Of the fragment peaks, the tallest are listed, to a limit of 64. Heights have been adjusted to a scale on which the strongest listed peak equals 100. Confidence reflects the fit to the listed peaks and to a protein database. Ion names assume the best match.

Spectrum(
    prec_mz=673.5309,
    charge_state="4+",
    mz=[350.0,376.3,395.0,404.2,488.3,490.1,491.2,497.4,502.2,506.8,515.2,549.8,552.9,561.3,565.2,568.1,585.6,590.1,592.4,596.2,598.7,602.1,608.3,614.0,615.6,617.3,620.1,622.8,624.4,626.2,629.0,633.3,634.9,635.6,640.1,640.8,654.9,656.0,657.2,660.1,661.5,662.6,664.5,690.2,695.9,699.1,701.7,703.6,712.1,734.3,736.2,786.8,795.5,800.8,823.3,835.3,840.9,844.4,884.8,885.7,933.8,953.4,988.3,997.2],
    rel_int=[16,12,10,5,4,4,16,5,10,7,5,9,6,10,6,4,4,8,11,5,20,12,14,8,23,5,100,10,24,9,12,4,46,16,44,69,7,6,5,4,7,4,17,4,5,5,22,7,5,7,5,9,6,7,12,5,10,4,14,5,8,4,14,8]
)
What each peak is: none made
Candidates: none found
Precursor neutral mass: 2690.094 Da

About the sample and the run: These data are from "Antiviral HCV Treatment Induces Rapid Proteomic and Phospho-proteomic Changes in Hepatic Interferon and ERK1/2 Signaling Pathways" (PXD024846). The sample was taken from Homo sapiens. Acquisition was done on Orbitrap Fusion. MS2 resolution: low (0.5 m/z tolerance).